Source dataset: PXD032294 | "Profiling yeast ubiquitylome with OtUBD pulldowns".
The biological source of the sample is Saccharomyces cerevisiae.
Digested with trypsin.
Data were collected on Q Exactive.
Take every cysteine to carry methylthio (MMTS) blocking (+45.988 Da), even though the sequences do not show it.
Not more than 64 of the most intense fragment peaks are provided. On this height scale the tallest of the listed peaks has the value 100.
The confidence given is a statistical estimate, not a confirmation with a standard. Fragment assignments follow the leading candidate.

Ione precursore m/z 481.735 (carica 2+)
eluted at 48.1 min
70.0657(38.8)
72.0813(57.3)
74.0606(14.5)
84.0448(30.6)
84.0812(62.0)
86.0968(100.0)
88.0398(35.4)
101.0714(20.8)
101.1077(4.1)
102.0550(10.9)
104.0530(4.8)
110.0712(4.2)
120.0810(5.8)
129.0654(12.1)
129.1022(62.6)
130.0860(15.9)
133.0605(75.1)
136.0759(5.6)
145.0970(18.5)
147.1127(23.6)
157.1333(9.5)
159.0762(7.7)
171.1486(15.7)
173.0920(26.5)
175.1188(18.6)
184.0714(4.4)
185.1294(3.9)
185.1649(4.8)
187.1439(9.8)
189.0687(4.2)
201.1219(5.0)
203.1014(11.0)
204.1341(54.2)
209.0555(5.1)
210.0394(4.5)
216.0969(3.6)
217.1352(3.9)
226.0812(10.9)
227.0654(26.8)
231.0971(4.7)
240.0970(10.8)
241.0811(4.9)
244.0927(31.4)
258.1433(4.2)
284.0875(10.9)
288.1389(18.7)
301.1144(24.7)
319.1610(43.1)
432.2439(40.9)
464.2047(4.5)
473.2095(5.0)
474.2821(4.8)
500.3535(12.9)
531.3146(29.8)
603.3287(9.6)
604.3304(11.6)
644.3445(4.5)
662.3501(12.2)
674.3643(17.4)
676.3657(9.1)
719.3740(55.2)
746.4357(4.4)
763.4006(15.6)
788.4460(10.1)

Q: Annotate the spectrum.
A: [(147.1127, "y(1) +K"), (204.1341, "y(2) +G"), (319.1610, "y(3) +N[Deamidated]"), (432.2439, "y(4) +I"), (531.3146, "y(5) +V"), (662.3501, "y(6) +M"), (719.3740, "y(7) +G"), (244.0927, "b(2) +DQ"), (301.1144, "b(3) +G"), (129.1022, "y(1)-H2O"), (130.0860, "y(1)-NH3"), (226.0812, "b(2)-H2O"), (227.0654, "b(2)-NH3"), (284.0875, "b(3)-NH3"), (88.0398, "a(1)"), (216.0969, "a(2)"), (189.0687, "internal-GM"), (288.1389, "internal-GMV"), (72.0813, "immonium V"), (84.0448, "immonium Q-NH3"), (84.0812, "immonium K-NH3"), (86.0968, "immonium L/I"), (101.0714, "immonium Q"), (101.1077, "immonium K"), (104.0530, "immonium M")]

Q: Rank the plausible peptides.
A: DQGMVIN[Deamidated]GK (confident)